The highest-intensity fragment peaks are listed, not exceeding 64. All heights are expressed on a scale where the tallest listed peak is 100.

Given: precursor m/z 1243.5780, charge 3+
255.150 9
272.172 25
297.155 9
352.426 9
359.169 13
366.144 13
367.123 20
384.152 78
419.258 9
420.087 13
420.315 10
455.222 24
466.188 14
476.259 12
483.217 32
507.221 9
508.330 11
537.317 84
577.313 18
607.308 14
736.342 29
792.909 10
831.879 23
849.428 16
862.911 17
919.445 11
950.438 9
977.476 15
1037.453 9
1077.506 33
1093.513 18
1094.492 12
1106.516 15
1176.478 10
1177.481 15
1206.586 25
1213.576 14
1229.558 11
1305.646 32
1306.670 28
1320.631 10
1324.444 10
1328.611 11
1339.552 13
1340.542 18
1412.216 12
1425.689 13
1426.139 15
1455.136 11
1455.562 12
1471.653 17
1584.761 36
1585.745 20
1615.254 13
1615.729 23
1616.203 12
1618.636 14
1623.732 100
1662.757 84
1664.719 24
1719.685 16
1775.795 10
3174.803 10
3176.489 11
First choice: DNPGVPGNAGPPSHIIGDEEIPENCLEQLEMGFPR
Match confidence: fairly high
Alternative assignments: none
Mods: none
Calculated mass: 3727.7247 Da
Precursor mass error: -3.3 ppm
Explained intensity: 43%
Observed mass: 3727.712 Da
Labelled peaks:
- y2 +PR, 272.172
- y4 +GF, 476.259
- y5 +M, 607.308
- y6 +E, 736.342
- y7 +L, 849.428
- y8 +Q, 977.476
- y9 +E, 1106.516
- y14, 1662.757
- y14^2, 831.879
- y23^2, 1328.611
- y25^2 +PP, 1425.689
- y30^2, 1623.732
- b4, 384.152
- b5 +V, 483.217
- y19-H2O^2, 1094.492
- y30-NH3^2, 1615.254
- b4-H2O, 366.144
- b4-NH3, 367.123
- b5-NH3, 466.188
- a5, 455.222

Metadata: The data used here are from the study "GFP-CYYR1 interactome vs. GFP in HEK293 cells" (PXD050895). Sample: Homo sapiens. Experimental condition: strain: HEK293; material: cell lysate; extract: GFP-Trap affinity pull-down. Protein digestion was performed with trypsin. The instrument in this experiment was Q Exactive HF-X; ions were fragmented by HCD.